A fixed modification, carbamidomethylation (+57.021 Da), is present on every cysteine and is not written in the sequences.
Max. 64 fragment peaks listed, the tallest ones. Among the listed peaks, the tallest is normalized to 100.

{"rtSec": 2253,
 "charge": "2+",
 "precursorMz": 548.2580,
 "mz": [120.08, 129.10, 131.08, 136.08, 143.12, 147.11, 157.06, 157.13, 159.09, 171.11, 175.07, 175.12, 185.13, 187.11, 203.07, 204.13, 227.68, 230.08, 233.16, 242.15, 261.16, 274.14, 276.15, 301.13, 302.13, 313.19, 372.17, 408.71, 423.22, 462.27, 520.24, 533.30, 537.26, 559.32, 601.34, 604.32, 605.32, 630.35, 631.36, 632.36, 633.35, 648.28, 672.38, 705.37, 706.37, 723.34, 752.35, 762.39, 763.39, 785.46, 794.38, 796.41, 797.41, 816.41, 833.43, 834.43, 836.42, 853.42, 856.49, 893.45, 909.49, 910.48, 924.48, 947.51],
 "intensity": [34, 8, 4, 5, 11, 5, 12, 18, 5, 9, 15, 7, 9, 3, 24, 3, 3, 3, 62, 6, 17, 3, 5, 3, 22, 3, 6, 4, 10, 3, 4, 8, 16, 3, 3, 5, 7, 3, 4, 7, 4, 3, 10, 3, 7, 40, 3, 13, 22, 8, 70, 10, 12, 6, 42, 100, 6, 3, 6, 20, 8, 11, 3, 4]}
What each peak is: 120.08 -> F immonium, 129.10 -> y1-H2O, 147.11 -> y1, 159.09 -> W immonium, 175.07 -> a2, 203.07 -> b2, 274.14 -> a3, 276.15 -> y2, 302.13 -> b3, 372.17 -> int AWN, 423.22 -> y3, 520.24 -> y4-NH3, 537.26 -> y4, 723.34 -> y5, 794.38 -> y6, 893.45 -> y7
Interpretation: SDVAWNFEK
How sure: 99%
Mods: none
Precursor error: -1.7 ppm
Explained intensity: 36%
Residues the ladder does not order: S1-D2

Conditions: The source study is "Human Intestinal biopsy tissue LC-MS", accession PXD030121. Species: Homo sapiens. The sample: material: colon biopsy tissue; clinical group: severe ulcerative colitis; treatment: none (no infliximab history). Proteins were subjected to digestion with trypsin. Instrument: Orbitrap Exploris 480 (fragmentation by HCD).